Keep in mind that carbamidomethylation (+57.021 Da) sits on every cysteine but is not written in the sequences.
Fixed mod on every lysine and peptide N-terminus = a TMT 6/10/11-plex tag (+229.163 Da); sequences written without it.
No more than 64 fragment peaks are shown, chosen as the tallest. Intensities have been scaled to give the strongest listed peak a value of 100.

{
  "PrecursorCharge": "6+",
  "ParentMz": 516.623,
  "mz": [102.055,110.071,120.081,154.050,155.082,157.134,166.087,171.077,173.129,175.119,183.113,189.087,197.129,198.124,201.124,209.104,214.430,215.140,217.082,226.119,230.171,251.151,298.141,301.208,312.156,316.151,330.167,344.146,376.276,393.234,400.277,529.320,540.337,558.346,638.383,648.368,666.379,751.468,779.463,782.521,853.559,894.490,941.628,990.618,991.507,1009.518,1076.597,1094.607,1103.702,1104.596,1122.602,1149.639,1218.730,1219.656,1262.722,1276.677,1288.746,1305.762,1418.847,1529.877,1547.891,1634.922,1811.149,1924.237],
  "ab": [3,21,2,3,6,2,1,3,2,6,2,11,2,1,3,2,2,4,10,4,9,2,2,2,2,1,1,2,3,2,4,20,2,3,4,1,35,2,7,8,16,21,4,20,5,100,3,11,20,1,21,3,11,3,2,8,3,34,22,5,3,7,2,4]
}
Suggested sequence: AVEHLDDLPGALSELSDLHAHKLR
Match probability: 0.99
Theoretical neutral mass: 3093.6977 Da; Intensity explained: 91%; Cleavages seen: 20 of 23; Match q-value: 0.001; Stretches of unproven order: A11-L12, H21-L23
Fragment annotation: [(1009.518, "b7"), (666.379, "b4"), (1305.762, "y9"), (1418.847, "y10"), (1122.602, "b8"), (110.071, "imm. H"), (894.490, "b6"), (990.618, "y6"), (1103.702, "y7"), (529.320, "b3"), (853.559, "y5"), (189.087, "int(SE-CO)"), (1094.607, "a8"), (1218.730, "y8"), (217.082, "int(SE)"), (230.171, "whole tag"), (1276.677, "b10"), (782.521, "y4"), (779.463, "b5"), (1634.922, "y12"), (155.082, "int(PG)"), (175.119, "y1"), (1529.877, "y11-H2O"), (991.507, "b7-H2O"), (638.383, "a4"), (226.119, "int(PGA)"), (400.277, "b2"), (1219.656, "b9"), (1547.891, "y11"), (201.124, "int(LS)"), (102.055, "imm. E"), (1288.746, "y9-NH3"), (173.129, "int(LS-CO)"), (312.156, "int(LSE-H2O)"), (251.151, "int(HL)"), (344.146, "int(LDD)"), (301.208, "b1"), (751.468, "a5"), (209.104, "int(HA)"), (298.141, "int(LSD-H2O)"), (183.113, "int(LS-H2O)"), (1104.596, "b8-H2O"), (330.167, "int(LSE)"), (316.151, "int(LSD)"), (648.368, "b4-H2O")]

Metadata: Organism(s): Homo sapiens. Sample conditions: strain: iPSC line with NKX2-1 GFP and SFTPC tdTomato reporters; material: iPSC-derived alveolar epithelial type 2 cells; genotype: doxycycline-inducible KRAS G12D in AAVS1; extract: whole proteome; tmt mix: doxycycline vs vehicle. Peptides were produced with trypsin as the protease. Measured on Q Exactive HF-X. Fragment m/z values are singly charged equivalents where a charge could be assigned, and as recorded otherwise.